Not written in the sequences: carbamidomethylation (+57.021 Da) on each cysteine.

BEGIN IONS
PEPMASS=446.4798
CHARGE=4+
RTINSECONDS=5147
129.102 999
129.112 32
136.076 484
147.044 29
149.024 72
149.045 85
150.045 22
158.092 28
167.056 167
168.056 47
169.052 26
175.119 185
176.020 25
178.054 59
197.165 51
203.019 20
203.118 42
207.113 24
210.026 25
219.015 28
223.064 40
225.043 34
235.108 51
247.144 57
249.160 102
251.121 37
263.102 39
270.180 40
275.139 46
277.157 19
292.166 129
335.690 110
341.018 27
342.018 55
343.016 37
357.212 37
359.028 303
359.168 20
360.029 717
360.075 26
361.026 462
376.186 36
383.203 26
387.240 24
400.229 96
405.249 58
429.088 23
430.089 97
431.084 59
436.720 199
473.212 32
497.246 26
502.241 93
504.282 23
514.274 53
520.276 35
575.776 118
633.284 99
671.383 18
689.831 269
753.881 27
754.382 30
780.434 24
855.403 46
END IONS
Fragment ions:
175.12 → y1+ +R
400.23 → y3+ +PQ
514.27 → y4+ +N
335.69 → y5++ +R
436.72 → y7++ +SD
502.24 → y8++ +M
575.78 → y9++ +F
633.28 → y10++ +D
689.83 → y11++ +I
753.88 → y12++ +K
277.16 → b2+ +LY
405.25 → b3+ +K
780.43 → b6+ +IDF
158.09 → y1-NH3+
383.20 → y3-NH3+
497.25 → y4-NH3+
855.40 → y7-NH3+
387.24 → b3-H2O+
249.16 → a2+
357.21 → int(KID)
359.17 → int(SDR)
376.19 → int(IDF)
473.21 → int(SDRN)
504.28 → int(KIDF)
520.28 → int(YKID)
129.11 → imm. R
136.08 → imm. Y
754.38 → y12++ M+1
Candidate peptides:
1. LYKIDFMSDRNPQR (prob. 99%)
PTMs: none; Molecular formula: C78H123N23O23S; Calculated mass: 1781.8883 Da; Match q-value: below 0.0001; Protein's organism: Leishmania tarentolae

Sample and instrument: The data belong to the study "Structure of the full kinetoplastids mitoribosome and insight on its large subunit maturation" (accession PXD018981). Species in the dataset: Leishmania tarentolae and Trypanosoma cruzi cruzi. The peptides come from proteins digested with trypsin. Data were collected with HCD fragmentation on Q Exactive.